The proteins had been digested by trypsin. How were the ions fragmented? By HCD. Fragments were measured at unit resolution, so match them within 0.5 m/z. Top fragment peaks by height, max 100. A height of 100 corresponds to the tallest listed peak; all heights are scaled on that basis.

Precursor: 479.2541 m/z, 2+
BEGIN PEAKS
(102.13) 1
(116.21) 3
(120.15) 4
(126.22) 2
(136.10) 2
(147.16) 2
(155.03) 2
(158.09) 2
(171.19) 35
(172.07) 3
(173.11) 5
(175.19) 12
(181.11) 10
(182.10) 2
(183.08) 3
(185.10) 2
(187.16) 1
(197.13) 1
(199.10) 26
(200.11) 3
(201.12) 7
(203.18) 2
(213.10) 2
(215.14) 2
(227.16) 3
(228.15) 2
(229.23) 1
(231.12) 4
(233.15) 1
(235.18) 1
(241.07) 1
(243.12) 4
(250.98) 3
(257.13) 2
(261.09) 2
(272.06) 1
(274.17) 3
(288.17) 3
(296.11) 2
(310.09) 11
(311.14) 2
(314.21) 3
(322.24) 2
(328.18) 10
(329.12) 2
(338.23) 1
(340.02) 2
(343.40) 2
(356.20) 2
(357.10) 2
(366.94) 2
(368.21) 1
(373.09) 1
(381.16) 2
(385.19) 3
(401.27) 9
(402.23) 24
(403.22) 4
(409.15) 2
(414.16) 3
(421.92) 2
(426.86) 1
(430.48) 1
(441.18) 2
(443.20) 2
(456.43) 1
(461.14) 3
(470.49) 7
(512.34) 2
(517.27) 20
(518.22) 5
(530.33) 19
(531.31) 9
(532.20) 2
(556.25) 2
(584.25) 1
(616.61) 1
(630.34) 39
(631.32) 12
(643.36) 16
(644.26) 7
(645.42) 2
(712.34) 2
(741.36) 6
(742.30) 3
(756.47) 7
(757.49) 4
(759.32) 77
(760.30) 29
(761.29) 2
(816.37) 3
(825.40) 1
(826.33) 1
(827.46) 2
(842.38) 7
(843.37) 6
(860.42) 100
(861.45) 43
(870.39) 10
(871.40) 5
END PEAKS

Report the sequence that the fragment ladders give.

Precursor m/z 479.2541, charge 2+, neutral mass 956.494 Da.

The y ions, taken from the C-terminus, build up from water plus a proton (19.018):
y1 175.19: +156.17 = R
y2 274.17: +98.98 = V
y3 402.23: +128.06 = K/Q
y4 517.27: +115.04 = D
y5 630.34: +113.07 = L/I
y6 759.32: +128.98 = E
y7 860.42: +101.10 = T
Between the last y ion and the whole peptide (MH+): 97.08 = P

b series, read from the N-terminus, starting from a proton (1.007):
b2 199.10: +198.09 = perhaps P + T, or V + V (order unknown)
b3 328.18: +129.08 = E
b4 441.18: +113.00 = L/I
b5 556.25: +115.07 = D
Remaining mass between the last b ion and MH+ - H2O: 383.24 = a stretch of undetermined residues

Peptide: PTELDQVR | calculated mass: 956.493 Da. These steps cannot tell L from I or K from Q.

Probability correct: 0.99
What each peak is:
175.19: y1
274.17: y2
402.23: y3
517.27: y4
630.34: y5
759.32: y6
860.42: y7
199.10: b2
328.18: b3
441.18: b4
556.25: b5
385.19: y3-NH3
741.36: y6-H2O
842.38: y7-H2O
181.11: b2-H2O
310.09: b3-H2O
171.19: a2
403.22: y3 M+1
518.22: y4 M+1
631.32: y5 M+1
760.30: y6 M+1
861.45: y7 M+1